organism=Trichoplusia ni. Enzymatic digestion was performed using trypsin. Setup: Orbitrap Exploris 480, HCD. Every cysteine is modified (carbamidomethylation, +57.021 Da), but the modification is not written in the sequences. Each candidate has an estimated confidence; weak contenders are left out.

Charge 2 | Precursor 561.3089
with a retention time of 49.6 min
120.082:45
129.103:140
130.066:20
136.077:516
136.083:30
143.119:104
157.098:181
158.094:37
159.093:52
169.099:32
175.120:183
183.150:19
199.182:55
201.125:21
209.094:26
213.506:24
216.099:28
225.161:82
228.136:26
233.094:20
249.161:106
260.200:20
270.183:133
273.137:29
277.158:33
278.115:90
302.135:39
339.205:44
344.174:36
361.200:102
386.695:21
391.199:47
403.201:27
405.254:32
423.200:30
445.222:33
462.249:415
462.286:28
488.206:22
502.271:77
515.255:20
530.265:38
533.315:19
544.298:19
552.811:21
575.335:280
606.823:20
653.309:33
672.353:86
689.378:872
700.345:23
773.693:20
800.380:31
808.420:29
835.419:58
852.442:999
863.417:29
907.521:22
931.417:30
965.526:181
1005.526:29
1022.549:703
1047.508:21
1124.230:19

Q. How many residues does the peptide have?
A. Length: 9 residues.

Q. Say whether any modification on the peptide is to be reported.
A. No modification to report.

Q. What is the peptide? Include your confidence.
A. VGLYNITWR (99%)

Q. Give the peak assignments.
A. 175.12: y1 | 361.20: y2 | 462.25: y3 | 575.34: y4 | 689.38: y5 | 852.44: y6 | 965.53: y7 | 1022.55: y8 | 157.10: b2 | 270.18: b3 | 158.09: y1-NH3 | 344.17: y2-NH3 | 445.22: y3-NH3 | 672.35: y5-NH3 | 835.42: y6-NH3 | 1005.53: y8-NH3 | 530.27: b5-NH3 | 129.10: a2 | 228.14: int NI | 249.16: int LY-CO | 277.16: int LY | 278.12: int YN | 391.20: int LYN | 136.08: Imm-Y | 159.09: Imm-W

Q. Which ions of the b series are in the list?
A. b2 and b3.